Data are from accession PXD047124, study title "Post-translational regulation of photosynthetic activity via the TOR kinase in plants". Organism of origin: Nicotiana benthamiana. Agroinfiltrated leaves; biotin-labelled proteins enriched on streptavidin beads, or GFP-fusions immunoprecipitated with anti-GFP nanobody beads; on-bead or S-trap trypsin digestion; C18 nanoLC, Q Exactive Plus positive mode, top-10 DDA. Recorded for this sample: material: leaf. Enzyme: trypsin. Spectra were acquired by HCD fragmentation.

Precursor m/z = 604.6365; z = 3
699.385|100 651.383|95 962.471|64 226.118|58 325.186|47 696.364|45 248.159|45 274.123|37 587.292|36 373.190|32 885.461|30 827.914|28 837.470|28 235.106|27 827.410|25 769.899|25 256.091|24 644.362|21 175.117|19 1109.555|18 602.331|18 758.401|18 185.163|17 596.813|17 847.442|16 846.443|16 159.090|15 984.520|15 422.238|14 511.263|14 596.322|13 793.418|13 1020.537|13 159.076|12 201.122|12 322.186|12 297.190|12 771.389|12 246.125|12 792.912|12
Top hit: GTDFSNAVLDRVNFEK (fairly confident, 90%)
PTMs: none; Chemical formula: C79H122N22O27; Precursor error: +1.5 ppm; Explained intensity: 16%; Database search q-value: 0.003; Measured neutral mass: 1810.888 Da
Assigned peaks:
159.076,b2
256.091,b3-H2O
696.364,y12^2+
769.899,y13^2+
827.410,y14^2+
827.914,y14^2+ iso1
1020.537,y8